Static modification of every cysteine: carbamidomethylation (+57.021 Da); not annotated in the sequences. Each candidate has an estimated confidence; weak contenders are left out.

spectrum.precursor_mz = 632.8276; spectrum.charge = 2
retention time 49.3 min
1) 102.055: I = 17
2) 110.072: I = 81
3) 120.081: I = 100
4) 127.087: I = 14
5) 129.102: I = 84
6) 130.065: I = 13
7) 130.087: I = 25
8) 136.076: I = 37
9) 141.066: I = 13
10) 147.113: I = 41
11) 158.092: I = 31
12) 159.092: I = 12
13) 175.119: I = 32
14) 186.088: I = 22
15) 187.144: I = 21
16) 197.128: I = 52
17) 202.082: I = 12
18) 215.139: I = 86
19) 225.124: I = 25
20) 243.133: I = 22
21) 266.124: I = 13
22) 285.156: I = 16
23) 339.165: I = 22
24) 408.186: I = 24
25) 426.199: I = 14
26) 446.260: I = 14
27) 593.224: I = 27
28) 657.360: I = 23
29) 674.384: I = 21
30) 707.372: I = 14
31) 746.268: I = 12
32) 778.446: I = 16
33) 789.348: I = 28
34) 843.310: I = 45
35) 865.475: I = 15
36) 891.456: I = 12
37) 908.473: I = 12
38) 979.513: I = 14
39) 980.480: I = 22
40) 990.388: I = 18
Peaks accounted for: 147.113 (y1), 446.260 (y4), 674.384 (y6), 243.133 (b2), 129.102 (y1-H2O), 130.087 (y1-NH3), 657.360 (y6-NH3), 891.456 (y8-NH3), 225.124 (b2-H2O), 339.165 (b3-H2O), 426.199 (b4-H2O), 102.055 (a1), 215.139 (a2), 120.081 (Imm-F)
Potential peptides:
- ELNSFGK(+43.01)DAIK - probable
Modified residues: carbamylation on K7 | Share of listed intensity explained: 45% | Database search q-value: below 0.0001 | Organism: Dreissena polymorpha

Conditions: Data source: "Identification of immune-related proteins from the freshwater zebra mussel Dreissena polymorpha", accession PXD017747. The sample material stems from Dreissena polymorpha. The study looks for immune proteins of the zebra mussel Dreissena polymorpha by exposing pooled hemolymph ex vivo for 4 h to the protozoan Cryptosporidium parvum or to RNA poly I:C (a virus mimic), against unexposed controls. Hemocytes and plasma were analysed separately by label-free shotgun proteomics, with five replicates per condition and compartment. The protease used was trypsin. These spectra were measured on Q Exactive HF.